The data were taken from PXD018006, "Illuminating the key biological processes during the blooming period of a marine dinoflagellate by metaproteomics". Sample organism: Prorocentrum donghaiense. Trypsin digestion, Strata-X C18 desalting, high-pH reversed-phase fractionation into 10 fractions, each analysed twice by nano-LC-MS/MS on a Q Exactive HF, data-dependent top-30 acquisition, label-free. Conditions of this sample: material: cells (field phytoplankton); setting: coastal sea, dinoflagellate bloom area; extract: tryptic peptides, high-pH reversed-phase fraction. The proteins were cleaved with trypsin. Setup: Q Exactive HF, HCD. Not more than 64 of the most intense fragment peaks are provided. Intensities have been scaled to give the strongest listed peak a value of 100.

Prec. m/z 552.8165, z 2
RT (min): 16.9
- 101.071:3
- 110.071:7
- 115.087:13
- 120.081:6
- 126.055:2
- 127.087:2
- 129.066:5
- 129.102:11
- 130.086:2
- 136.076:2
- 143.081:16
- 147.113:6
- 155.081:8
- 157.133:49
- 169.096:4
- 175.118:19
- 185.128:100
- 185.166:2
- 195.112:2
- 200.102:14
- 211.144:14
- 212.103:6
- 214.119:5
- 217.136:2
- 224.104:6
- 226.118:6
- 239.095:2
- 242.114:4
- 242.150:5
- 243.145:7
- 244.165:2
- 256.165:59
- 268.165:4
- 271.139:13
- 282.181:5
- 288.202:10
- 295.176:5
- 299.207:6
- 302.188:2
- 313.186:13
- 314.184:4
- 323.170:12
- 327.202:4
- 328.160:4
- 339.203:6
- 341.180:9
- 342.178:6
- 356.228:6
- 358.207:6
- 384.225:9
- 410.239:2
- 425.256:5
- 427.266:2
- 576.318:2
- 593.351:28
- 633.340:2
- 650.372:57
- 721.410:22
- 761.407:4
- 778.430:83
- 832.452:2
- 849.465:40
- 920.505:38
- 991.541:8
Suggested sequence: LAAAGAGPAHIR, 0.99
PTMs: none | Molecular formula: C48H81N17O13 | Monoisotopic mass: 1103.6200 Da | Source protein: SAM domain-containing protein (PCOR1329_LOCUS34540, A0ABN9T144) | Location: 204-215 | Observed mass: 1103.618 Da | Order taken from the database: P8-H10
Identified fragments: 175.118 is y1, 288.202 is y2, 593.351 is y5, 650.372 is y6, 721.410 is y7, 778.430 is y8, 849.465 is y9, 920.505 is y10, 991.541 is y11, 185.128 is b2, 256.165 is b3, 327.202 is b4, 384.225 is b5, 576.318 is y5-NH3, 633.340 is y6-NH3, 761.407 is y8-NH3, 157.133 is a2, 299.207 is a4, 356.228 is a5, 101.071 is int. AG-CO, 115.087 is int. AA-CO, 127.087 is int. GP-CO, 129.066 is int. AG, 143.081 is int. AA, 155.081 is int. GP, 169.096 is int. PA, 200.102 is int. AAG, 214.119 is int. AAA, 226.118 is int. AGP, 271.139 is int. AAAG, 110.071 is immonium H